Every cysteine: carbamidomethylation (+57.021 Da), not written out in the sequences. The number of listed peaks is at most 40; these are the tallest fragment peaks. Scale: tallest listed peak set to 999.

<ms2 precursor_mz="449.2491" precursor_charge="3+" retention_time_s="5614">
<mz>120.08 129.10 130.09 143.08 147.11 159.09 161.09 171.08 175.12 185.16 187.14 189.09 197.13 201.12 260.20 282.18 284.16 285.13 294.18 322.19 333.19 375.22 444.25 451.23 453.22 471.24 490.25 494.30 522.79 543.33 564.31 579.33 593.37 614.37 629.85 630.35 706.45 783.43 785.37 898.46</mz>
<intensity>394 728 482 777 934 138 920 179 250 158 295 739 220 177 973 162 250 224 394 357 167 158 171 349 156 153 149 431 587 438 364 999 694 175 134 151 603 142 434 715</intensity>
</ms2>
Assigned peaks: y10++ (579.33) | y2+ (260.20) | y1+ (147.11) | a2+ (161.09) | b2+ (189.09) | y1-H2O+ (129.10) | y9++ (522.79) | y1-NH3+ (130.09) | b3-H2O+ (284.16) | b2-H2O+ (171.08) | y3+ (375.22) | y11++ iso1 (630.35) | y4+ (490.25) | y11++ (629.85)
Rank 1: STIGRDLIDDLK - 99%
Elemental formula: C57H100N16O21 | Calculated monoisotopic mass: 1344.7249 Da | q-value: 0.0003 | Protein: Annexin A4 (ANXA4, P09525) | Position in protein: 58-69 | Species: Homo sapiens | Precursor neutral mass: 1344.725 Da | Stretches of unproven order: G4-I8

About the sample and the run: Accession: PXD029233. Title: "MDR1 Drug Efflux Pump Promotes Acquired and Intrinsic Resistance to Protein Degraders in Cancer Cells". Origin (species): Homo sapiens. Conditions of this sample: strain: SUM159; material: cancer cells; resistance: MZ1-resistant; extract: total proteome. Cleaved with trypsin. Fragmentation by HCD.